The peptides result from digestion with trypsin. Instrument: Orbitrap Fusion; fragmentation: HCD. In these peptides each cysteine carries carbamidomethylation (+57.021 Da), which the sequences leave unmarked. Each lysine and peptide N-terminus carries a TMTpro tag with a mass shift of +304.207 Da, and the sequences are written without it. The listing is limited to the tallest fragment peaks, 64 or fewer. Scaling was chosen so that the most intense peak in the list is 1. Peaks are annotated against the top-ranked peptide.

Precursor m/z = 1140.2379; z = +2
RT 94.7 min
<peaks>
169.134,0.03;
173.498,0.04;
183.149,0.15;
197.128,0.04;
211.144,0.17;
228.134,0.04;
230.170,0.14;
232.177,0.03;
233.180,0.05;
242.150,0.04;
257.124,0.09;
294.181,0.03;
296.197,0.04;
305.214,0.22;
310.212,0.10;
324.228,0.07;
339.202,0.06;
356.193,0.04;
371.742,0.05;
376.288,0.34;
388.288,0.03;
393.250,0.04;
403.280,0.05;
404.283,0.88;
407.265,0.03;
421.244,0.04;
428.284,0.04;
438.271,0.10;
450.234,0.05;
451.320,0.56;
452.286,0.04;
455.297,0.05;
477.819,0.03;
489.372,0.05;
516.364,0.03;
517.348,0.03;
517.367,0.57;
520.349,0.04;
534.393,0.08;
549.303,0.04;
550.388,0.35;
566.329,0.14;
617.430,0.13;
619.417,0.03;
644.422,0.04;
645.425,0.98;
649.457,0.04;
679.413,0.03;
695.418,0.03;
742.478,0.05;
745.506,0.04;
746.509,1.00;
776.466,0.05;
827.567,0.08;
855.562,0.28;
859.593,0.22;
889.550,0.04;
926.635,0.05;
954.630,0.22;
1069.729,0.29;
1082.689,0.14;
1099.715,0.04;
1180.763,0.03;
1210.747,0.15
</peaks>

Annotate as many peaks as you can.
451.320 is y1 +K, 550.388 is y2 +V, 649.457 is y3 +V, 746.509 is y4 +P, 859.593 is y5 +L, 1069.729 is y7 +PI, 404.283 is b1 +V, 517.367 is b2 +I, 645.425 is b3 +Q, 742.478 is b4 +P, 855.562 is b5 +L, 954.630 is b6 +V, 1082.689 is b7 +Q, 1210.747 is b8 +Q, 1180.763 is y8-NH3, 376.288 is a1, 489.372 is a2, 617.430 is a3, 827.567 is a5, 926.635 is a6, 169.134 is int(PV-CO), 183.149 is int(PL-CO), 197.128 is int(PV), 211.144 is int(PL), 228.134 is int(VQ), 242.150 is int(IQ), 257.124 is int(QQ), 296.197 is int(PVV), 310.212 is int(PLV), 324.228 is int(PIL), 339.202 is int(IQP), 356.193 is int(VQQ), 438.271 is int(QPLV), 452.286 is int(IQPL), 520.349 is int(PILPV), 566.329 is int(PLVQQ), 619.417 is int(PILPVV), 305.214 is tag ion

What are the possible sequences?
VIQPLVQQPILPVVK (confidence 0.99)

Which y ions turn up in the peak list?
y1, y2, y3, y4, y5 and y7.

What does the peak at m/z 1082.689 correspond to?
The ion b7 gives the peak at m/z 1082.689; it corresponds to the first 7 residues (VIQPLVQ), charge 1+.

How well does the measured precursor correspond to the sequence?
Theoretical m/z = 1140.2392, thus error = -1.1 ppm.

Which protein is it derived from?
RNA binding motif protein 26 (Rbm26, D3ZRC3), residues 629 to 643; number of other genes with the same peptide: 1.